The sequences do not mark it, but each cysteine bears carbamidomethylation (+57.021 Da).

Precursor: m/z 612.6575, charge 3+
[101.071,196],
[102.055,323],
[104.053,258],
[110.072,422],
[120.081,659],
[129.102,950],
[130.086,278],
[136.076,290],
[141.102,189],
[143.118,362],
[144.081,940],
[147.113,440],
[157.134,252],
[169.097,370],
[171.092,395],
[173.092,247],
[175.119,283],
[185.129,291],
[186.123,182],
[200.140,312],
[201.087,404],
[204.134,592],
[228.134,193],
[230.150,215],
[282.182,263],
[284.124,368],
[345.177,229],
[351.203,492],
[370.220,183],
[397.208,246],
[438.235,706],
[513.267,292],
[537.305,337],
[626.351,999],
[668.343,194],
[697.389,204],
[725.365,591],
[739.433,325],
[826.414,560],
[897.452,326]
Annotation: 147.113 is y1, 204.134 is y2, 351.203 is y3, 438.235 is y4, 537.305 is y5, 668.343 is y6, 725.365 is y7, 826.414 is y8, 897.452 is y9, 230.150 is b2, 345.177 is b3, 173.092 is b3++, 513.267 is b5, 626.351 is b6, 739.433 is b7, 370.220 is b7++, 129.102 is y1-H2O, 130.086 is y1-NH3, 186.123 is y2-H2O, 141.102 is internal PA-CO, 157.134 is internal AI-CO, 169.097 is internal PA, 185.129 is internal AI, 201.087 is internal AE, 282.182 is internal PAI, 284.124 is internal DPA, 397.208 is internal DPAI, 102.055 is imm E, 104.053 is imm M, 120.081 is imm F
Proposed sequence: TKDPAILAEATGMVSFGK (99%)
Chemical formula: C81H134N20O26S | Precursor error: +0.4 ppm | Cleavages seen: 14 of 17 | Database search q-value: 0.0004 | Order taken from the database: T1-K2, P4-A5, A8-E9

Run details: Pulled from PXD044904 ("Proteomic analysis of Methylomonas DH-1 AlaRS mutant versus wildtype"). Sampled organism(s): Methylomonas sp. Experimental condition: strain: DH-1; material: cells; medium: nitrate mineral salts medium with 20% methane. The protease used was trypsin. The instrument in this experiment was Q Exactive Plus; ions were fragmented by HCD.